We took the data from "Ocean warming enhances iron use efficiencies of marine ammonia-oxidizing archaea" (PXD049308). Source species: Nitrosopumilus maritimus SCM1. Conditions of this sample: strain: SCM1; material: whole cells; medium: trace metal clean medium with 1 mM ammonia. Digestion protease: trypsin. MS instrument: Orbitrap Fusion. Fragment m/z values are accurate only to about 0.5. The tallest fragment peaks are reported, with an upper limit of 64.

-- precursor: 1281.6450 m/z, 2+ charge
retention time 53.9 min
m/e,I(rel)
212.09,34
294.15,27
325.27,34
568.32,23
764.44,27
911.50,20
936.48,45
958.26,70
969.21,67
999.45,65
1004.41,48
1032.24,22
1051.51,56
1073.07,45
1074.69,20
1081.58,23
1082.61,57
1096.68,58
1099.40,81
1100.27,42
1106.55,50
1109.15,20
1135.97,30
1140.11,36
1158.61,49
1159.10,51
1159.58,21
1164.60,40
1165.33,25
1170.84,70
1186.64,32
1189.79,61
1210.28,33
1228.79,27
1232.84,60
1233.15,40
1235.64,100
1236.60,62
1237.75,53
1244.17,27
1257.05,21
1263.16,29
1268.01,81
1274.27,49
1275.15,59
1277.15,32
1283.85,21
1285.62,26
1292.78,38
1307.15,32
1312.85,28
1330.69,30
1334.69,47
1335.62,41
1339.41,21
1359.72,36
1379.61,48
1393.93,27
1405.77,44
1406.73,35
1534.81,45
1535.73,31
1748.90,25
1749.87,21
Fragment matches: 294.15 (y2+) | 764.44 (y6+) | 936.48 (y8+) | 1051.51 (y9+) | 1158.61 (y21++) | 1164.60 (y10+) | 1228.79 (b11+) | 1235.64 (y11+) | 1236.60 (y11+ 13C) | 1334.69 (y12+) | 1335.62 (y12+ 13C) | 1405.77 (y13+) | 1406.73 (y13+ 13C) | 1534.81 (y14+) | 1535.73 (y14+ 13C) | 1748.90 (y16+) | 1749.87 (y16+ 13C)
Top hit: VFPNLNETLEAVALDGDNNEIFK
Reliability: firm
Mods: none | Formula: C114H176N28O39 | Error: +4.1 ppm | Backbone bonds with an ion: 11 of 22 | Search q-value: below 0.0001 | From protein: DNA primase DnaG (dnaG, A9A2F9) | Protein's organism: Nitrosopumilus maritimus | Observed mass: 2561.275 Da | Order not shown by the fragments: V1-F2, P3-E7, T8-L9, G16-D17, N18-I21, F22-K23